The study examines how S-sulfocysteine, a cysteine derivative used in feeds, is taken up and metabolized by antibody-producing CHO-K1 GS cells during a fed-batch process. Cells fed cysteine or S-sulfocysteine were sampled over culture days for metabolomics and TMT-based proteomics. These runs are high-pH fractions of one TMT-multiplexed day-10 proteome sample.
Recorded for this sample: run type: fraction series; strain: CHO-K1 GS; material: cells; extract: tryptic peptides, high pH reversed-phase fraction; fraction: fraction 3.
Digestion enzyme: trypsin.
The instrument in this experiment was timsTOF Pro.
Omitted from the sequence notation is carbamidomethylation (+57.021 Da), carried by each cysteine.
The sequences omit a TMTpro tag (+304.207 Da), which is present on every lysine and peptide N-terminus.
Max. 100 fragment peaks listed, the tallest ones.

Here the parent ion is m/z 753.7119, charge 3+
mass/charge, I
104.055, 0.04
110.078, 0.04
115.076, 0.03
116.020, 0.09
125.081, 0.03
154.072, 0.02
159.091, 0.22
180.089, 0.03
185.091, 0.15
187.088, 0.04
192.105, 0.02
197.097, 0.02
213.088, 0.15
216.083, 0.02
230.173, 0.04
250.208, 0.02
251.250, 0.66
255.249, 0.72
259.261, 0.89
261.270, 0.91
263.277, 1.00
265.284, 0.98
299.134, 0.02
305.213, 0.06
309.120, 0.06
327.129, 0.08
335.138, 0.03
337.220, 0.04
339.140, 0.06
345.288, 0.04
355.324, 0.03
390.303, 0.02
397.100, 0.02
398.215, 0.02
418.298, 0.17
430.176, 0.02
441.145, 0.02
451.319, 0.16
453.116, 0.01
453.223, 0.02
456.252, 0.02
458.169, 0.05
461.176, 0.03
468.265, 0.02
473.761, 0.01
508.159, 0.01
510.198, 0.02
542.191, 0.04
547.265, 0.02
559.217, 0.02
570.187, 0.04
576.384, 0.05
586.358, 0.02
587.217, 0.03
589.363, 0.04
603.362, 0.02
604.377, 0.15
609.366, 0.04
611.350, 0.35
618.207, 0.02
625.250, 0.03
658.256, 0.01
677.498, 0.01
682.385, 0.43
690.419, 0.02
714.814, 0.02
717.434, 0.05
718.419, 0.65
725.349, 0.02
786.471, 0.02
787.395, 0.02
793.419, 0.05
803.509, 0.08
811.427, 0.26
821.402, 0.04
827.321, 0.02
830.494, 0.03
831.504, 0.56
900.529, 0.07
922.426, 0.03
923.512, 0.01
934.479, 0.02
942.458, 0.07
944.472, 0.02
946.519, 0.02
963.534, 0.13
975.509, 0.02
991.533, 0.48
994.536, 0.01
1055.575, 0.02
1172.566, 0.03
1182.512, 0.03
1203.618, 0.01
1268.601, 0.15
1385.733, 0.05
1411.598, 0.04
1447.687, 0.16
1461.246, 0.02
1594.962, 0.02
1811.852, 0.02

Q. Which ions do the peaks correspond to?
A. 451.319 = y1 +K, 611.350 = y2 +C, 682.385 = y3 +A, 811.427 = y4 +E, 1268.601 = y8, 714.814 = y9++ +C, 418.298 = b1 +L, 604.377 = b2 +W, 718.419 = b3 +N, 831.504 = b4 +L, 991.533 = b5 +C, 1203.618 = b7 +PD, 793.419 = y4-H2O, 1411.598 = y9-NH3, 390.303 = a1, 576.384 = a2, 690.419 = a3, 803.509 = a4, 963.534 = a5, 327.129 = int PDN, 458.169 = int PDNM, 159.091 = Imm-W, 305.213 = tag ion

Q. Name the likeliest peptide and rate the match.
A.
1) LWNLCPDNMEACK (0.99)

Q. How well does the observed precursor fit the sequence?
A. m/z calculated: 753.7120. Resulting error: -0.2 ppm.

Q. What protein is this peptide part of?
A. THO complex subunit 1 (H671_2g6398, A0A061IE71), residues 462 to 474 (shared; other genes: 2).

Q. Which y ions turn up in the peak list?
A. y1, y2, y3, y4, y8 and y9.

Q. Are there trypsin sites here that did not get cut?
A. No missed sites.